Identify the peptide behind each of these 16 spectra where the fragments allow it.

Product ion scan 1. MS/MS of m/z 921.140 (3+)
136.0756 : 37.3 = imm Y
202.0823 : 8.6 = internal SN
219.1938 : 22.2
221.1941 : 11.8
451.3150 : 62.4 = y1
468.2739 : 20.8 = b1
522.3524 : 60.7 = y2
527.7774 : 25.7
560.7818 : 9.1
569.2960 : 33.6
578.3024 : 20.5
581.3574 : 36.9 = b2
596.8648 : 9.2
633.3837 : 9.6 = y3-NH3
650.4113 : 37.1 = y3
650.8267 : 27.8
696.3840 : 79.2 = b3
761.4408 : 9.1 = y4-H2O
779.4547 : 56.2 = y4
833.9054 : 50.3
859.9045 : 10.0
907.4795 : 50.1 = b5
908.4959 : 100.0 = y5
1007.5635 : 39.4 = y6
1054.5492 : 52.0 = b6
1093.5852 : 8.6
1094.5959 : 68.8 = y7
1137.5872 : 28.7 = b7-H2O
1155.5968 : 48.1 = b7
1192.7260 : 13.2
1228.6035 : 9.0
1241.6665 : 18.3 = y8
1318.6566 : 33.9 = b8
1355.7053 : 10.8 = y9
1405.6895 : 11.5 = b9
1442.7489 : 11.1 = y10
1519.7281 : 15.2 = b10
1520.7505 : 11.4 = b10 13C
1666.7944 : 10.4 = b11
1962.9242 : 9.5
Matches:
1) [iTRAQ8plex]-YIDPNFTYSNFSVEEQAK[iTRAQ8plex] with an M+1 precursor | very strong, 99%
Molecular formula: C112[13C]14H186N28[15N]2O39
Monoisotopic mass: 2759.3904 Da
Explained intensity: 78%
Precursor neutral mass: 2760.398 Da (M+1 peak)
Stretches of unproven order: P4-N5

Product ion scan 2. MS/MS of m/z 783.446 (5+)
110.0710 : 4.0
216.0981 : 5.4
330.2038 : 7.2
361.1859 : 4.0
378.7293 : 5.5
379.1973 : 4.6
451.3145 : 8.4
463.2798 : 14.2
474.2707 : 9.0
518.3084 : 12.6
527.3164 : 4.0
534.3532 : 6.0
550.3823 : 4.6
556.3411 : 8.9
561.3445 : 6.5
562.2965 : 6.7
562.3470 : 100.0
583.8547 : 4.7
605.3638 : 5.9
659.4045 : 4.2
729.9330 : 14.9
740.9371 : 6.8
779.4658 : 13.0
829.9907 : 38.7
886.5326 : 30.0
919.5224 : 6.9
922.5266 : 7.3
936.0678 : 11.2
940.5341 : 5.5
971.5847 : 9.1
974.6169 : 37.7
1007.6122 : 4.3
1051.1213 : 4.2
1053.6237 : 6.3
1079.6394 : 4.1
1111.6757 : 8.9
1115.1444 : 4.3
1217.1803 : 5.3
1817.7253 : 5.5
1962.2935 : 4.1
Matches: not identified
Precursor neutral mass: 3912.194 Da

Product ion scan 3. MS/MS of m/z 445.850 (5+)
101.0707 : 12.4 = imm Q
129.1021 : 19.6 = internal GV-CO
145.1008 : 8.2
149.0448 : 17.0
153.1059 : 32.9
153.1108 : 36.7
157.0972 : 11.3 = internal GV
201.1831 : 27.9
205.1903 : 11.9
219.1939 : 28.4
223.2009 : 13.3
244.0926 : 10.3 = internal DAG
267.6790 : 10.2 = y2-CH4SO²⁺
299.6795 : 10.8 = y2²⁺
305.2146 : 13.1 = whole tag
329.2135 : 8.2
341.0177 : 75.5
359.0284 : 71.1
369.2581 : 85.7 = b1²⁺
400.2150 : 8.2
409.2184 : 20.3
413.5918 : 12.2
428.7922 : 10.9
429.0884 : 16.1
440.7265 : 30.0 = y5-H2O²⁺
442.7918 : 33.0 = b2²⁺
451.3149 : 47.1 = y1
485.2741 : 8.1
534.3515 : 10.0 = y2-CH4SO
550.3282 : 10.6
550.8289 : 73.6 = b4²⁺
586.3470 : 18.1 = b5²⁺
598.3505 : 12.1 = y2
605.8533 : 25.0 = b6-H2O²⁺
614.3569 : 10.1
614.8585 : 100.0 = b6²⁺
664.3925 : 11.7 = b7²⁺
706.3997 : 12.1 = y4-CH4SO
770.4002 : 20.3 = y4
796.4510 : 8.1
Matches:
1) [iTRAQ8plex]-K[iTRAQ8plex]FTDAGVQGDM[Oxidation]K[iTRAQ8plex] | very strong, 99%
Molecular formula: C76[13C]21H161N24[15N]3O29S
Monoisotopic mass: 2224.2290 Da
Explained intensity: 57%
Precursor neutral mass: 2224.214 Da
Stretches of unproven order: T3-D4, G9-D10

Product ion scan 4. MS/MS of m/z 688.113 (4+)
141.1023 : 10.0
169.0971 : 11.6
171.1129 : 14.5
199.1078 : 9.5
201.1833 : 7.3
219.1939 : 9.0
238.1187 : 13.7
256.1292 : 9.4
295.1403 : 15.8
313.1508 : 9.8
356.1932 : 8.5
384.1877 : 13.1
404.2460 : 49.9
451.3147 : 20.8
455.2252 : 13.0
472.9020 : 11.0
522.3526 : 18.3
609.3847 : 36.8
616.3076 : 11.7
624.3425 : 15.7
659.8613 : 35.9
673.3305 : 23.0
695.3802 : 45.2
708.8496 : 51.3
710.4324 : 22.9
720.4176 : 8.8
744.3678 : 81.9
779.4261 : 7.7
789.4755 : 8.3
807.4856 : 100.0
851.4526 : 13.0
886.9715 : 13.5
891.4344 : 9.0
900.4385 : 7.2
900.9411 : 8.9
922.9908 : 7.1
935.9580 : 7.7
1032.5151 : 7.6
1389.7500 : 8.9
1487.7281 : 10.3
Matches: unknown
Precursor neutral mass: 2748.423 Da

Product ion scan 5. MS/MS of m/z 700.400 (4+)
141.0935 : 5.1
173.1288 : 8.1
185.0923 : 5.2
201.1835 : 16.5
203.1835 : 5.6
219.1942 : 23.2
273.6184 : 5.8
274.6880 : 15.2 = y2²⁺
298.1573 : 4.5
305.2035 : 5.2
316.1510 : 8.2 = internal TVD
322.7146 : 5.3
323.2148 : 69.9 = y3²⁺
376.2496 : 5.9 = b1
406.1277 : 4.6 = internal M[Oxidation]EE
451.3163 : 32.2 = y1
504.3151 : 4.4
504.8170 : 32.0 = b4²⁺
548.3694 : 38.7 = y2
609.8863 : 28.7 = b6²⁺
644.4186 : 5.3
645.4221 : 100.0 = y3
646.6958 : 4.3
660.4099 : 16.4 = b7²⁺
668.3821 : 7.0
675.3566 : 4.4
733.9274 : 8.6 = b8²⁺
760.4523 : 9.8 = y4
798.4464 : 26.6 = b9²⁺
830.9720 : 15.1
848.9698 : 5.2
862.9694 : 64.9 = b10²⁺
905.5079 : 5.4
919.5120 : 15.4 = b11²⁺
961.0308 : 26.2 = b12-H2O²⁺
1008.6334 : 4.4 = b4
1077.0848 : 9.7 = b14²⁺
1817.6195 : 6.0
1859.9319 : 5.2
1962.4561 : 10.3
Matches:
1) [iTRAQ8plex]-AAK[iTRAQ8plex]EPLTM[Oxidation]EEITVDPPK[iTRAQ8plex] with an M+1 precursor | very strong, 99%
Molecular formula: C103[13C]21H209N28[15N]3O38S
Monoisotopic mass: 2796.5711 Da
Explained intensity: 77%
Precursor neutral mass: 2797.571 Da (M+1 peak)
Stretches of unproven order: A2-E4, P5-L6, T12-V13

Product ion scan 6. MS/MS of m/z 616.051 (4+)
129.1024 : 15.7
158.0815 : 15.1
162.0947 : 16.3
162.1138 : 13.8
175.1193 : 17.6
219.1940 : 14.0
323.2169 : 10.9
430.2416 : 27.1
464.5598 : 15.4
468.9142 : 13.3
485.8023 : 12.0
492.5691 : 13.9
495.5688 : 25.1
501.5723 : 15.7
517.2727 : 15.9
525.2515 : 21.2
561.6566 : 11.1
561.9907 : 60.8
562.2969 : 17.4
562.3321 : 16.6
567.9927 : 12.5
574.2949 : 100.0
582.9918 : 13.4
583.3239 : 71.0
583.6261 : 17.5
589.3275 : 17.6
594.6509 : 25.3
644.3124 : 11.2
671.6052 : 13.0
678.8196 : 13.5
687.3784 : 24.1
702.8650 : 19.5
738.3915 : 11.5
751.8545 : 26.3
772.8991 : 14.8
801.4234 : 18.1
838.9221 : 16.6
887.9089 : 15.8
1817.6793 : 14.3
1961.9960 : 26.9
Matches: unidentified
Precursor neutral mass: 2460.175 Da

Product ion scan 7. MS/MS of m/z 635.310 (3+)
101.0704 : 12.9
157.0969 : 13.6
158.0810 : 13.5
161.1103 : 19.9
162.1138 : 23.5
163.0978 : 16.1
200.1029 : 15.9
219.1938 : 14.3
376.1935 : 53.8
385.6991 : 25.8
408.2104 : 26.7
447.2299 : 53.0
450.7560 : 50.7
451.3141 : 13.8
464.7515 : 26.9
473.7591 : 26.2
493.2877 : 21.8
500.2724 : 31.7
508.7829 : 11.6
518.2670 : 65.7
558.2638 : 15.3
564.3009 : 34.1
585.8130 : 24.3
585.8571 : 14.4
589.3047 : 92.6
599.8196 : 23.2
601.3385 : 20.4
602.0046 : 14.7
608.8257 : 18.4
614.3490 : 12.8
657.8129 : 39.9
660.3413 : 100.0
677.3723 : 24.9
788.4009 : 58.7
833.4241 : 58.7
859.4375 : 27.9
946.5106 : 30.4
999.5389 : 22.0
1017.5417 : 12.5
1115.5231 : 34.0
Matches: not identified
Precursor neutral mass: 1902.908 Da

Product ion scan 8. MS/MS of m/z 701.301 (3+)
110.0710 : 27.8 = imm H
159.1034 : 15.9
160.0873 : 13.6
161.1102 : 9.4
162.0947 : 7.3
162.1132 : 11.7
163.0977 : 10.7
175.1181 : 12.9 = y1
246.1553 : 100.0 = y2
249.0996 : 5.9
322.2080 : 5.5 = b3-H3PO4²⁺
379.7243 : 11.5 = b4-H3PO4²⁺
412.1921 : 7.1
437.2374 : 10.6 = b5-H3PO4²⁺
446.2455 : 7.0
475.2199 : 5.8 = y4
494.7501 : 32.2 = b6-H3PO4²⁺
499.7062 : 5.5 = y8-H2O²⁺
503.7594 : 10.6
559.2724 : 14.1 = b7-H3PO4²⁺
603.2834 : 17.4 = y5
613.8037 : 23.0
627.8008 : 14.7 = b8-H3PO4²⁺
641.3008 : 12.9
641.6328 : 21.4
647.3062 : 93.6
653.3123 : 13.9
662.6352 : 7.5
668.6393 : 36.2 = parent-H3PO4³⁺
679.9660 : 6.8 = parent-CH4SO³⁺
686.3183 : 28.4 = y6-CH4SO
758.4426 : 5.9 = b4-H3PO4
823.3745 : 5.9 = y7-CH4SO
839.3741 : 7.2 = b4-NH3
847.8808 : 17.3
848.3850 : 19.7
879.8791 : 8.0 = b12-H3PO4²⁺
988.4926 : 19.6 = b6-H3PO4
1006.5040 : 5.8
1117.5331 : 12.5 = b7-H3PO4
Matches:
1) [iTRAQ8plex]-RLS[Phospho]DDDEHM[Oxidation]QNDAR | very strong, 99%
Molecular formula: C72[13C]7H129N27[15N]O35PS
Monoisotopic mass: 2100.8839 Da
Explained intensity: 55%
Precursor neutral mass: 2100.881 Da
Stretches of unproven order: R1-M9, N11-D12

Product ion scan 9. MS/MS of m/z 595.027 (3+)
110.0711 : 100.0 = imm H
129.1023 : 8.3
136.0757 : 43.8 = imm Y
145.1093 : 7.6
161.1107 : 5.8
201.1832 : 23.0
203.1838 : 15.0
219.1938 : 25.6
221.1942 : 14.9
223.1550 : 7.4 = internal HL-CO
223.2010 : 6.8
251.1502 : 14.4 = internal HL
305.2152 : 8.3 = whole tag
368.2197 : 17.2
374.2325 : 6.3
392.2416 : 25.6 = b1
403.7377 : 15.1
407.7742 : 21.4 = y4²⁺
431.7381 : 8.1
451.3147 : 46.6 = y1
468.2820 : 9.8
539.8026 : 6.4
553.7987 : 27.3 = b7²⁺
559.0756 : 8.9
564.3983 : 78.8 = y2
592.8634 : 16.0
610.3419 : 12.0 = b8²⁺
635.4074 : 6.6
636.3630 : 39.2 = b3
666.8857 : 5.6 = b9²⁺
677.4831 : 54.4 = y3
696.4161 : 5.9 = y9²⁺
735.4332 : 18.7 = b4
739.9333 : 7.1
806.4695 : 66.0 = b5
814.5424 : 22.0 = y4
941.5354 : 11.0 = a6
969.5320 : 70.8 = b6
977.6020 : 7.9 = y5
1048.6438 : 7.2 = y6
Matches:
1) [iTRAQ8plex]-SPFVAYHLLK[iTRAQ8plex] | very strong, 99%
Molecular formula: C72[13C]14H135N19[15N]2O19
Monoisotopic mass: 1782.0653 Da
Explained intensity: 77%
Precursor neutral mass: 1782.059 Da
Stretches of unproven order: P2-F3

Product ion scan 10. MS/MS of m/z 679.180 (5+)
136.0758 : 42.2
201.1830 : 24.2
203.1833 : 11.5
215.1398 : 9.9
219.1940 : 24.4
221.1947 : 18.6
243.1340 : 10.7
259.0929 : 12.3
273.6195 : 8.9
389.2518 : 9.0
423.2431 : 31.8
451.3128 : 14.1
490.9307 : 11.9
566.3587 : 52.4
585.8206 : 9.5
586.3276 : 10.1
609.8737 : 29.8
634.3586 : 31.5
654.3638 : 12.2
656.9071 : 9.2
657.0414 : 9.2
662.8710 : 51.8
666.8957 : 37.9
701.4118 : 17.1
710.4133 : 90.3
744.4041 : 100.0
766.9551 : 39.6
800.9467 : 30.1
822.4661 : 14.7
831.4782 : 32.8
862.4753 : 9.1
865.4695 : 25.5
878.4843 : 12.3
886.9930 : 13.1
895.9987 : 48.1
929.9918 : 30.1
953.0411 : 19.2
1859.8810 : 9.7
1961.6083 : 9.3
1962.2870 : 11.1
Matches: unassigned
Precursor neutral mass: 3390.864 Da

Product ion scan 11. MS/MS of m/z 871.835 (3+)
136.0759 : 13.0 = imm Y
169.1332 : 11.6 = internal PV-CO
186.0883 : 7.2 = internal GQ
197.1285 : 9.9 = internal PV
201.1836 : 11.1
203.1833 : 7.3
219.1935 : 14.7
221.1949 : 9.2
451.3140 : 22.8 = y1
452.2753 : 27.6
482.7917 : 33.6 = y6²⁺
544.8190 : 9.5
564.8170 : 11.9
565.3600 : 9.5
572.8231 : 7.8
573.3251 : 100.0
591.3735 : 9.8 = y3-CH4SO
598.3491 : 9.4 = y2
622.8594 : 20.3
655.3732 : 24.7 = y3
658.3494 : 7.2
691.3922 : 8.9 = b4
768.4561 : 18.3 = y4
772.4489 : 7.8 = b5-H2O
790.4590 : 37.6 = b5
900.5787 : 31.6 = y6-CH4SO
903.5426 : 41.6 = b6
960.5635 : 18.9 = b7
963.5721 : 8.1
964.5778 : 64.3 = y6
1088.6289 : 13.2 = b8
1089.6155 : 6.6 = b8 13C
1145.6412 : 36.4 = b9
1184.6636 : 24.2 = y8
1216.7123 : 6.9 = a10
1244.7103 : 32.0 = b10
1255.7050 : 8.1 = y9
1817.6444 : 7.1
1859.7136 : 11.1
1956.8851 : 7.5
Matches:
1) [iTRAQ8plex]-GIESVLGQGVIAGYPVLGM[Oxidation]K[iTRAQ8plex] with an M+1 precursor | very strong, 99%
Molecular formula: C104[13C]14H198N28[15N]2O33S
Monoisotopic mass: 2611.4869 Da
Explained intensity: 65%
Precursor neutral mass: 2612.483 Da (M+1 peak)
Stretches of unproven order: G1-S4, G13-Y14, P15-V16

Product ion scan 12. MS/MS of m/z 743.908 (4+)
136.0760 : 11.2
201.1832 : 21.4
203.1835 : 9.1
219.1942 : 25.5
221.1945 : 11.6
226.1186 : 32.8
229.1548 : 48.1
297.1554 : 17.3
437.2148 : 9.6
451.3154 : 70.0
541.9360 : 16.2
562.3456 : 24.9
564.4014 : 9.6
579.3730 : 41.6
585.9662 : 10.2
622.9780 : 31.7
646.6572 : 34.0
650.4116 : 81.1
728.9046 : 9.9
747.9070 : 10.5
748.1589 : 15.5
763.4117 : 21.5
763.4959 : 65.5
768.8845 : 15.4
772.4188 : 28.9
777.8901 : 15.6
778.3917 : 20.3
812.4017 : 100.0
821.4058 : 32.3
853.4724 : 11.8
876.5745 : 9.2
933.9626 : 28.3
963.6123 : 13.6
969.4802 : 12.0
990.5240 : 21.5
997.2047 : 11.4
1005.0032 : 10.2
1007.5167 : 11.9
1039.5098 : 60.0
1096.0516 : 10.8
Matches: none found
Precursor neutral mass: 2971.603 Da

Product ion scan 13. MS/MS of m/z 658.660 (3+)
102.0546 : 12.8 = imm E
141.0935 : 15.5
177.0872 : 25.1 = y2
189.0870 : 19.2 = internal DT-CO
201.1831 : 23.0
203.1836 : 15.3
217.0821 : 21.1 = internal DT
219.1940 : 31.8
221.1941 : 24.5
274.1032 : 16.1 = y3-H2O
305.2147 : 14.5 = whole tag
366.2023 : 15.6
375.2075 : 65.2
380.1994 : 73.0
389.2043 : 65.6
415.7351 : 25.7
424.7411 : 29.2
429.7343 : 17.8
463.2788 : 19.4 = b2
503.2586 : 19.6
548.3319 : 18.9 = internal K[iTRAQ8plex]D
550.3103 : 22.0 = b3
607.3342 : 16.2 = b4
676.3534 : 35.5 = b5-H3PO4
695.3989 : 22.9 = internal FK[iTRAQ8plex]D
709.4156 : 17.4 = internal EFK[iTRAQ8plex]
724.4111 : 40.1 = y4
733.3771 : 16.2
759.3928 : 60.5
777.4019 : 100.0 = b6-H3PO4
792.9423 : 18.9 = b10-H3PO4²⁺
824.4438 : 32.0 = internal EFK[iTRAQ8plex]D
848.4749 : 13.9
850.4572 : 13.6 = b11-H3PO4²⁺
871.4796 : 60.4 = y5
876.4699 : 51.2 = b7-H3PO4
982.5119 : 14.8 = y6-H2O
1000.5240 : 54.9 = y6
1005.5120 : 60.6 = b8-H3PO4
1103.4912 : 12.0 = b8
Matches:
1) [iTRAQ8plex]-SASGS[Phospho]TVEFK[iTRAQ8plex]DTG | moderate, 80%
2) [iTRAQ8plex]-SASGST[Phospho]VEFK[iTRAQ8plex]DTG | very weak, 15%
Precursor neutral mass: 1972.958 Da

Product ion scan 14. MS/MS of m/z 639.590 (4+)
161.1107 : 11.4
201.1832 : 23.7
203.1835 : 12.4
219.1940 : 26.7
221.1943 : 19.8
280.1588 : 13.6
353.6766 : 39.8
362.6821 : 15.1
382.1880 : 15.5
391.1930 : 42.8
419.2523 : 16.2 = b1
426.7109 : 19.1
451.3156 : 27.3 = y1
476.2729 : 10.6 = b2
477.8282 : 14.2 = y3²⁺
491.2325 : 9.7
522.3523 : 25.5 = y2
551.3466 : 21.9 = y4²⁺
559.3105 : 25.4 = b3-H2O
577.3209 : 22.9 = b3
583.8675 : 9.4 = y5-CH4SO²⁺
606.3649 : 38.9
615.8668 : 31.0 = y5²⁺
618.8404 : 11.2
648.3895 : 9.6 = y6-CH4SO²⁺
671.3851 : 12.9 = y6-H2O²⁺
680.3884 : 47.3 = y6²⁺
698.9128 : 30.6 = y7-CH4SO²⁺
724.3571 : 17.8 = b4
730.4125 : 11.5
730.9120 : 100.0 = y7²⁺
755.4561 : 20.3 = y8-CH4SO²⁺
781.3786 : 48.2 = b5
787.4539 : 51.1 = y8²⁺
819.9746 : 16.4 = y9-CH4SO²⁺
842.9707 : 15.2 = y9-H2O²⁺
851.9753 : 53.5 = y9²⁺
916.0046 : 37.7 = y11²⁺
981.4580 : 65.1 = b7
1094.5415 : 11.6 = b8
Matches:
1) [iTRAQ8plex]-NGTM[Oxidation]GAELTEEM[Oxidation]K[iTRAQ8plex]AK[iTRAQ8plex] with an M+1 precursor | very strong, 99%
Molecular formula: C86[13C]21H184N27[15N]3O36S2
Monoisotopic mass: 2553.3547 Da
Explained intensity: 70%
Precursor neutral mass: 2554.331 Da (M+1 peak)
Stretches of unproven order: none

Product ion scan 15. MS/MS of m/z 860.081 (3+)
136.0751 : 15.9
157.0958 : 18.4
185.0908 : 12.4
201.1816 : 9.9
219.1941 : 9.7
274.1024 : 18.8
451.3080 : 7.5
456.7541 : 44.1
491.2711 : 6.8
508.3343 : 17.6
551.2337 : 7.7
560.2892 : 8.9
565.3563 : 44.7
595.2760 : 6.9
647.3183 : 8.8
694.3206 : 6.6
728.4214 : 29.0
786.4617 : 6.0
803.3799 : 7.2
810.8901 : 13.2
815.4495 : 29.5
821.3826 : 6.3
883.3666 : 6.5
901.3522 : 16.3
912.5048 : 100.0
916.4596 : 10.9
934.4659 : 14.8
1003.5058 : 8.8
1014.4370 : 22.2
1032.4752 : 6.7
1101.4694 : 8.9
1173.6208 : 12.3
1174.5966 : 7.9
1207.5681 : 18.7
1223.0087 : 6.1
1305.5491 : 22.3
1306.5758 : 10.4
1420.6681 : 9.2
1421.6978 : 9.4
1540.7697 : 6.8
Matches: unassigned
Precursor neutral mass: 2577.221 Da

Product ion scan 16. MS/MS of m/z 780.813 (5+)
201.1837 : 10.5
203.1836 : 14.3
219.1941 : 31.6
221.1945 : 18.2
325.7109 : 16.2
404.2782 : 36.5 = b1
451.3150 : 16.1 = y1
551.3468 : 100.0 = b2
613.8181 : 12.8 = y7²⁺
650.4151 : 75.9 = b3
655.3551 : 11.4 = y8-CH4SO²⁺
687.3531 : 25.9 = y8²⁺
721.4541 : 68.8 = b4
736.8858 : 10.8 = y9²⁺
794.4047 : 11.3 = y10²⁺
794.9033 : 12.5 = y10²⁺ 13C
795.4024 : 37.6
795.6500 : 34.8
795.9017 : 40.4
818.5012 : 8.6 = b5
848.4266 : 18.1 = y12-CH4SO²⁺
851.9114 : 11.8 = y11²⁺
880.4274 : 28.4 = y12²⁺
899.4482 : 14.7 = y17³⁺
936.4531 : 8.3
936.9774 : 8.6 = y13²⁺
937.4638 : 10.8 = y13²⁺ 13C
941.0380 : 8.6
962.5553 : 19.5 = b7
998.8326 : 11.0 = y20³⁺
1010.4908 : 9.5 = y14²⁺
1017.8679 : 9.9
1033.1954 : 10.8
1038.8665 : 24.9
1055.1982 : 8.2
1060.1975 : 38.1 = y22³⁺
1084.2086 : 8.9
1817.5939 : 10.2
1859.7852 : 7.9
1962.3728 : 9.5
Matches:
1) [iTRAQ8plex]-VFVAPSGIQK[iTRAQ8plex]EDM[Oxidation]IGDDVFELDM[Oxidation]DRK[iTRAQ8plex] with an M+1 precursor | strong, 90%
2) [iTRAQ8plex]-VFVAPSGIQ[Deamidated]K[iTRAQ8plex]EDM[Oxidation]IGDDVFELDM[Oxidation]DRK[iTRAQ8plex] | very weak, 10%
Molecular formula: C150[13C]21H276N41[15N]3O54S2
Monoisotopic mass: 3898.0261 Da
Explained intensity: 64%
Precursor neutral mass: 3899.029 Da (M+1 peak)
Stretches of unproven order: I8-Q9, K10-D12, E20-R25

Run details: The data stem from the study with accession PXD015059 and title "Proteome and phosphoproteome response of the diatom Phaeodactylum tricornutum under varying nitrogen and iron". This one is from Phaeodactylum tricornutum. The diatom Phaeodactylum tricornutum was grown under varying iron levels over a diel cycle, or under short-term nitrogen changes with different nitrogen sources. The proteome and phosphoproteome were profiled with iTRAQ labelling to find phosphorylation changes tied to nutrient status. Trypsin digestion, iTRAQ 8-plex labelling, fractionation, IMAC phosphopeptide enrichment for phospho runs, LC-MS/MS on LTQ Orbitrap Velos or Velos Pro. Instrument used: LTQ Orbitrap Velos.